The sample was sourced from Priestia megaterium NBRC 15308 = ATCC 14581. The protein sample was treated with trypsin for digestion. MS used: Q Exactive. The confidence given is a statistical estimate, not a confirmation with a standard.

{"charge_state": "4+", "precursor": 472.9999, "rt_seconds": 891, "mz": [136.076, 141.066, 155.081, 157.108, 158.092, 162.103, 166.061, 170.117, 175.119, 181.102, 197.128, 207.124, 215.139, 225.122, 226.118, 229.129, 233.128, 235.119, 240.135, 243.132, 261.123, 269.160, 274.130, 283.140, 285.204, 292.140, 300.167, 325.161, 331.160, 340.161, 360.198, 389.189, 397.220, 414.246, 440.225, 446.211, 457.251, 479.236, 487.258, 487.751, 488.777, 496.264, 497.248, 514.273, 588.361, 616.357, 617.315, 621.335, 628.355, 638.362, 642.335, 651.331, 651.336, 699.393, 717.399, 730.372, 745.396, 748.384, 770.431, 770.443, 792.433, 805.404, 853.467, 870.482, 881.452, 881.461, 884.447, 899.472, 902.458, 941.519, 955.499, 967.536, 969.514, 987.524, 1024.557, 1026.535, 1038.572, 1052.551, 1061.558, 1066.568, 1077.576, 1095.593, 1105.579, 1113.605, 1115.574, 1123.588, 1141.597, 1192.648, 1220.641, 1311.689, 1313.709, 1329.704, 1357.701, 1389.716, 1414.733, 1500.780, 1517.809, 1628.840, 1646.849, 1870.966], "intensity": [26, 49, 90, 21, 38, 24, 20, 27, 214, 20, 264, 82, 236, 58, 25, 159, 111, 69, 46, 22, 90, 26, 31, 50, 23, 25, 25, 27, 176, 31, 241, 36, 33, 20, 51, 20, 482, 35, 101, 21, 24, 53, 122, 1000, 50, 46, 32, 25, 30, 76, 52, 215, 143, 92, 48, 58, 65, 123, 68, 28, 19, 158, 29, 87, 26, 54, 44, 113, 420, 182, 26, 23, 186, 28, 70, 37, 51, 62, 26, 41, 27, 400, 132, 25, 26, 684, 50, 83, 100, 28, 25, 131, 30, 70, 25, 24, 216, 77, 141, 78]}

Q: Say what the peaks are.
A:
175.119: y1
360.198: y3
457.251: y4
229.129: y4++
514.273: y5
651.331: y6
748.384: y7
805.404: y8
902.458: y9
617.315: y12++
1389.716: y13
1517.809: y14
1646.849: y15
243.132: b2
987.524: b8
1141.597: b10
157.108: y1-H2O
158.092: y1-NH3
440.225: y4-NH3
497.248: y5-NH3
1500.780: y14-NH3
1628.840: y15-H2O
225.122: b2-H2O
638.362: b5-H2O
969.514: b8-H2O
1066.568: b9-H2O
1123.588: b10-H2O
1220.641: b11-H2O
1357.701: b12-H2O
1414.733: b13-H2O
215.139: a2
1113.605: a10
155.081: internal PG
207.124: internal PH-CO
226.118: internal APG
233.128: internal PY-CO
235.119: internal PH
261.123: internal PY
283.140: internal PGQ
285.204: internal KR
292.140: internal GPH
340.161: internal GPGQ
389.189: internal PGPH
414.246: internal EKR
446.211: internal PGPHG
136.076: Imm-Y

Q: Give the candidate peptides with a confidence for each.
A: ELEKRPYAPGPHGPGQR
Reliability: 99%
Alternative assignments: none

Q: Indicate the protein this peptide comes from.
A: Small ribosomal subunit protein uS4 (rpsD, A0A0B6A8F5), residues 25 to 41.